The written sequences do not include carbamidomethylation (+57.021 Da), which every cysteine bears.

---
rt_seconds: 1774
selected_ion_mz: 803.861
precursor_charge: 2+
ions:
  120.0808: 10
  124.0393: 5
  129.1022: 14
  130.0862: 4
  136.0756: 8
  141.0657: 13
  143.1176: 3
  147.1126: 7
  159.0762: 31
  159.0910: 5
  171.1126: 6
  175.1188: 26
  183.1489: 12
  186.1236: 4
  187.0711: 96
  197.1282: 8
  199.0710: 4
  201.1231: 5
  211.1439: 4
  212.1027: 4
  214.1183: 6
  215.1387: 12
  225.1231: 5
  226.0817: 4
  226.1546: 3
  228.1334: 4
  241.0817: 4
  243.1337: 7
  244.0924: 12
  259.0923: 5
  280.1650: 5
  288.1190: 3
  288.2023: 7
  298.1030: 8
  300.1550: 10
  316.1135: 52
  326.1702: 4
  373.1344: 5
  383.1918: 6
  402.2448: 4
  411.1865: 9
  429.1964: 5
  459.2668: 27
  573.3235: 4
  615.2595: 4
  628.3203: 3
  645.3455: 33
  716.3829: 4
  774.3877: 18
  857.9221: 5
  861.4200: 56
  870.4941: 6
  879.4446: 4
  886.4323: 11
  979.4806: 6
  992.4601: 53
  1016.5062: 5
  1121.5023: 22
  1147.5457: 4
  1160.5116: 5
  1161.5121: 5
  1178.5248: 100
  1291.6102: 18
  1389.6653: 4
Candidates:
1) GEELGEMSEWGNIR, moderate
2) GEEIGEMSEWGNIR, very weak
Measured neutral mass: 1605.707 Da
Identified fragments (top candidate): y1 = 175.1188; y2 = 288.2023; y3 = 402.2448; y4 = 459.2668; y5 = 645.3455; y6 = 774.3877; y7 = 861.4200; y8 = 992.4601; y9 = 1121.5023; y10 = 1178.5248; y11 = 1291.6102; b2 = 187.0711; b3 = 316.1135; b4 = 429.1964; b6 = 615.2595; y5-NH3 = 628.3203; y10-H2O = 1160.5116; b3-H2O = 298.1030; b4-H2O = 411.1865; a2 = 159.0762; a3 = 288.1190; int(LG-CO) = 143.1176; int(LG) = 171.1126; int(EL-CO) = 215.1387; int(EL-H2O) = 225.1231; int(NI) = 228.1334; int(EE-H2O) = 241.0817; int(EL) = 243.1337; int(EE) = 259.0923; int(ELG) = 300.1550; imm(W) = 159.0910; y10-H2O M+1 = 1161.5121

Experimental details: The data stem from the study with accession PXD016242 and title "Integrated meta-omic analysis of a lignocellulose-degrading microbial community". Sample conditions: organism: SEM1b microbial consortium (Ruminiclostridium thermocellum, Coprothermobacter proteolyticus, Methanothermobacter thermautotrophicus and others); material: cells from culture; medium: spruce cellulose medium; time: 13 h. Proteolytic enzyme: trypsin. Acquired on Q Exactive with HCD.